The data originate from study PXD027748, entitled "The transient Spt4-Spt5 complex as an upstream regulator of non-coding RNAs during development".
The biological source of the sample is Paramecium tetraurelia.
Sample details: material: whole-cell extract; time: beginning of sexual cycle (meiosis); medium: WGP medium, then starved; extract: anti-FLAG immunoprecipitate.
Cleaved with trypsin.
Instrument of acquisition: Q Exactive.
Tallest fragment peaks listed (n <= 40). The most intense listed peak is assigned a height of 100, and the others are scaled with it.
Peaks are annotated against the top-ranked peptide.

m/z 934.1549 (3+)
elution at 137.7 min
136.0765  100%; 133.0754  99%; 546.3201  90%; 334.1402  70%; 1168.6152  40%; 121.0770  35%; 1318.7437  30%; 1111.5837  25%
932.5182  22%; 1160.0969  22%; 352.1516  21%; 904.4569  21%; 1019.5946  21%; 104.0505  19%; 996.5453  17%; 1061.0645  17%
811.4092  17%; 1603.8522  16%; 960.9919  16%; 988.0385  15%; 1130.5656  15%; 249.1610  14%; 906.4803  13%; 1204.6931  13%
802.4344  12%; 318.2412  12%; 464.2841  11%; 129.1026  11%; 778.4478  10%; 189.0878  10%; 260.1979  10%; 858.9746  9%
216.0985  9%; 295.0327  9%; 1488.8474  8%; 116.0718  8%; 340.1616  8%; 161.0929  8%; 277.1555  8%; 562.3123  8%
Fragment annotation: y1-H2O 129.10, Imm-Y 136.08, a2 161.09, b2 189.09, int. NT 216.10, int. YL-CO 249.16, y2 260.20, int. YL 277.16, b3-H2O 334.14, b3 352.15, y4 464.28, y7 778.45, y15(2+) 802.43, y16(2+) 858.97, y17(2+) 932.52, y18-NH3(2+) 988.04, y18(2+) 996.55, y9 1019.59, y19(2+) 1061.06, y20(2+) 1111.58, b21-H2O(2+) 1160.10, y21(2+) 1168.62, y11 1204.69, y12 1318.74, y14 1488.85, y15 1603.85
First choice: STYLNTEQFIDAVNGKLQSNLGFLK [99%]
Modifications: none; Theoretical neutral mass: 2799.4443 Da; Error: -0.5 ppm; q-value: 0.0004; From protein: Isocitrate dehydrogenase [NADP] (GSPATT00005218001, A0BPK2); Location: 399-423; Observed mass: 2799.443 Da